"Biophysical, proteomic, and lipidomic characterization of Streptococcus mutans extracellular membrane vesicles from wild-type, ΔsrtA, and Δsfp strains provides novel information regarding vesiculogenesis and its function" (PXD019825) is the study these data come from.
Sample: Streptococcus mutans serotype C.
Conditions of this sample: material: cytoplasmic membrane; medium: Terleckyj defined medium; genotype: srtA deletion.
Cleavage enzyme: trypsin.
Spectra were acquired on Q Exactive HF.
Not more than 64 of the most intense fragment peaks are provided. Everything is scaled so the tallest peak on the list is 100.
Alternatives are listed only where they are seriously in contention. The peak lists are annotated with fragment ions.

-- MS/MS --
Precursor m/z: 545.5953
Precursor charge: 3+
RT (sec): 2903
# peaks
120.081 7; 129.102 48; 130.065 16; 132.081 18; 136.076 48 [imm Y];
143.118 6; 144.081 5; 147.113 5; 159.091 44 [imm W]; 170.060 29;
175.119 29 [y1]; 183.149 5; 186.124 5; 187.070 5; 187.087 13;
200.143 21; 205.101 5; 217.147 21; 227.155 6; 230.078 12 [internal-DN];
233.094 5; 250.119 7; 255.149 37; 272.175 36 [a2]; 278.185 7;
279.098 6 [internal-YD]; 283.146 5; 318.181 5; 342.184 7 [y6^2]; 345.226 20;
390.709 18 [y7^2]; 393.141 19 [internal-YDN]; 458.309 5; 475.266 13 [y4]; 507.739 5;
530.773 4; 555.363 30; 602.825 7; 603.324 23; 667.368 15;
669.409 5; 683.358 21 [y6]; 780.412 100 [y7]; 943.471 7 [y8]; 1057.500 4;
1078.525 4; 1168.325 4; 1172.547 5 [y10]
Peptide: WLYDNYPHAQATR 0.99
Mass error: +0.2 ppm; Cleavages seen: 6 of 12; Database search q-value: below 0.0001; Protein match: tRNA dimethylallyltransferase (miaA, Q8DT87); Protein's organism: Streptococcus mutans; Neutral mass: 1633.764 Da